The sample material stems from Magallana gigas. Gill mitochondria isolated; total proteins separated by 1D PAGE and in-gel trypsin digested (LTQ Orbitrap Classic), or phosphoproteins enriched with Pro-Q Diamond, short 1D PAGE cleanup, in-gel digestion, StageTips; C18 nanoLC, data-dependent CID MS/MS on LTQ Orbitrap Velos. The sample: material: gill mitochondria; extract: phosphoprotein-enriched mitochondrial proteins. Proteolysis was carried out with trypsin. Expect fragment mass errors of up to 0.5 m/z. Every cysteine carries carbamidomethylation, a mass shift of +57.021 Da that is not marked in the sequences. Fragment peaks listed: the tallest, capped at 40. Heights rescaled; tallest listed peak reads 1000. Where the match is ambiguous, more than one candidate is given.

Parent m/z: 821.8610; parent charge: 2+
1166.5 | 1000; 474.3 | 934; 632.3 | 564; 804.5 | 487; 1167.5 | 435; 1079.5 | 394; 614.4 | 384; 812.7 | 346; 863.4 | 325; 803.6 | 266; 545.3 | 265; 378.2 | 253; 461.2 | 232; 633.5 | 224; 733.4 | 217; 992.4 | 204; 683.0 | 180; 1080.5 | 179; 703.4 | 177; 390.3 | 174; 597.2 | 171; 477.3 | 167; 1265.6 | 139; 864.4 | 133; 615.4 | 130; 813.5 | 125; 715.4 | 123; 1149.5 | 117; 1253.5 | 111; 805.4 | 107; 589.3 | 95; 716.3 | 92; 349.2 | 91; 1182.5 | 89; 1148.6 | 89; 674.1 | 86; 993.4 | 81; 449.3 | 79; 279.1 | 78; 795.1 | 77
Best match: YDVVSSECNQATNR
Posterior probability: 0.99
PTMs: only the fixed ones; Chemical formula: C65H103N21O27S; Calculated mass: 1641.7053 Da; Precursor mass error: +1.3 ppm; Backbone bonds with an ion: 10 of 13
Annotation:
y10	1166.5
y10 M+1	1167.5
y9	1079.5
p-H2O 2+	812.7
y7	863.4
b3	378.2
y4	461.2
y8	992.4
y12 2+	683.0
y9 M+1	1080.5
y6	703.4
y3	390.3
b4	477.3
y11	1265.6
y7 M+1	864.4
y10-NH3	1149.5
b11	1253.5
y5	589.3
b10	1182.5
y10-H2O	1148.6
y8 M+1	993.4
a4	449.3
b2	279.1